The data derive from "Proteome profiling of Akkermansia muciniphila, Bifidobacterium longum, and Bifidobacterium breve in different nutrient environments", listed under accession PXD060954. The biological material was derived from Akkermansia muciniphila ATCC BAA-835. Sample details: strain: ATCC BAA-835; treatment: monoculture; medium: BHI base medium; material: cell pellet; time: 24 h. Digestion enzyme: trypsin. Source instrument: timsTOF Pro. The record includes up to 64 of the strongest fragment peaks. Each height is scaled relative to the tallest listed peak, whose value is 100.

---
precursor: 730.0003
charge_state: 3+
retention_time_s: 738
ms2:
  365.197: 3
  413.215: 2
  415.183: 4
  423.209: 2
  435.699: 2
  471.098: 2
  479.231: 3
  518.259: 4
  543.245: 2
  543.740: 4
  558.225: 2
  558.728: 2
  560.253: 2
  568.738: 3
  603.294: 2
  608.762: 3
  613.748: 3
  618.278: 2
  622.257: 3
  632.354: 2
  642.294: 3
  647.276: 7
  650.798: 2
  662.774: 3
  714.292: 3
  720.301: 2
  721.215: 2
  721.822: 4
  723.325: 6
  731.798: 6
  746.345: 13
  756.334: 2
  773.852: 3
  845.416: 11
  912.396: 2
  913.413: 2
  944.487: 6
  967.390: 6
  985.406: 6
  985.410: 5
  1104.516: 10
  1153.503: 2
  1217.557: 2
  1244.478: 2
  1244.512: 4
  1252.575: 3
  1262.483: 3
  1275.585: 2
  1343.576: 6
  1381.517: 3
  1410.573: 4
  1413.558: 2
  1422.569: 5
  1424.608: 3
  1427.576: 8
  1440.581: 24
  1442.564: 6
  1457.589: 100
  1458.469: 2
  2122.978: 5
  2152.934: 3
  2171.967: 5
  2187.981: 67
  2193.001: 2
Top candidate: GHAVNYNNDVC[Carbamidomethyl]VVVSM[Oxidation]EHK - very high
Modified residues: carbamidomethylation on C11 and oxidation on M16
Chemical formula: C91H142N28O31S2
Explained intensity: 40%
Backbone bonds with an ion: 13 of 18
Source protein: Elongation factor P (efp, B2UQH2)
Protein positions: 12-30
Species: Akkermansia muciniphila
Neutral mass: 2186.979 Da
Order taken from the database: G1-V4, E17-K19
Annotated peaks: prec+ 2187.981; y6+ 746.345; y7+ 845.416; y9+ 1104.516; y5+ 647.276; b12+ 1343.576; b9-H2O+ 967.390; y8+ 944.487; b9+ 985.410; b11+ 1244.512; b13++ 721.822; b5+ 479.231; b11-H2O++ 613.748; b4+ 365.197; y13++ 773.852; b6+ 642.294; y7++ 423.209; y4+ 560.253; b8++ 435.699; b7+ 756.334; y11-H2O++ 650.798; y15++ 912.396; y3+ 413.215